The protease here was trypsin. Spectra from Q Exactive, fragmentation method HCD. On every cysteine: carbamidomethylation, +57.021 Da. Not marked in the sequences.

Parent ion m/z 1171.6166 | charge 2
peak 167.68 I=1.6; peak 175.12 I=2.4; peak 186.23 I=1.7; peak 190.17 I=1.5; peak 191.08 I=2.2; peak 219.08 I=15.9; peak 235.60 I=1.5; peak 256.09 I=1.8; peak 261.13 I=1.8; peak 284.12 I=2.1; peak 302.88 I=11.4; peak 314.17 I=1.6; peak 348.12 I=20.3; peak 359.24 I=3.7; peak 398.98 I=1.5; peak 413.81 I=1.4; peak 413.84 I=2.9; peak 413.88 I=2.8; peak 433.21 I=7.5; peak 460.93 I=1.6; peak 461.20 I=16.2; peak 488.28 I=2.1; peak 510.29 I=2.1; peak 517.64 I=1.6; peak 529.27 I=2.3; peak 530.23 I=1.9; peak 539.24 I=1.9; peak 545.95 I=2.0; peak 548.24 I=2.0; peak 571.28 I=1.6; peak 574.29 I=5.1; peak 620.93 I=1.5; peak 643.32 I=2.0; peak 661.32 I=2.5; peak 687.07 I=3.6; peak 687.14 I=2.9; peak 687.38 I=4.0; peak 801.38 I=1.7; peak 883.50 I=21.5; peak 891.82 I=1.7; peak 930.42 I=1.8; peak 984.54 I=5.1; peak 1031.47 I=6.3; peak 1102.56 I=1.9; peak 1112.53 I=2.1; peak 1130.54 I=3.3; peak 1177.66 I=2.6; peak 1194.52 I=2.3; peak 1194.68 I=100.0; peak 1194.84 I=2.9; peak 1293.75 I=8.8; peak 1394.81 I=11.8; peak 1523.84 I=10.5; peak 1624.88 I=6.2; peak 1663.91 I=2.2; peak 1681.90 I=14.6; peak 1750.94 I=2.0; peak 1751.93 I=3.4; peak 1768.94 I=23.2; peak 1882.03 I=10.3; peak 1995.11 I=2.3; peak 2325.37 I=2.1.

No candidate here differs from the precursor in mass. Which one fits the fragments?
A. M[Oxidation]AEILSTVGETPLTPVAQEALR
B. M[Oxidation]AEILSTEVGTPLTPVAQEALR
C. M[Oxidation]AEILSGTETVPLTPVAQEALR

C (M[Oxidation]AEILSGTETVPLTPVAQEALR). Per candidate, the matched b and y ions number 16 for A, 16 for B and 20 for C.

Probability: 0.99
Assigned peaks: 175.12 y_1; 191.08 a_2; 219.08 b_2; 284.12 b_3-CH4SO; 314.17 AEI internal; 348.12 b_3; 359.24 y_3; 433.21 a_4; 461.20 b_4; 488.28 y_4; 510.29 b_5-CH4SO; 574.29 b_5; 643.32 b_6-H2O; 661.32 b_6; 687.38 y_6; 801.38 b_8-H2O; 883.50 y_8; 930.42 b_9-H2O; 984.54 y_9; 1031.47 b_10-H2O; 1130.54 b_11-H2O; 1177.66 y_11-NH3; 1194.68 y_11; 1293.75 y_12; 1394.81 y_13; 1523.84 y_14; 1624.88 y_15; 1663.91 y_16-H2O; 1681.90 y_16; 1750.94 y_17-H2O; 1751.93 y_17-NH3; 1768.94 y_17; 1882.03 y_18; 1995.11 y_19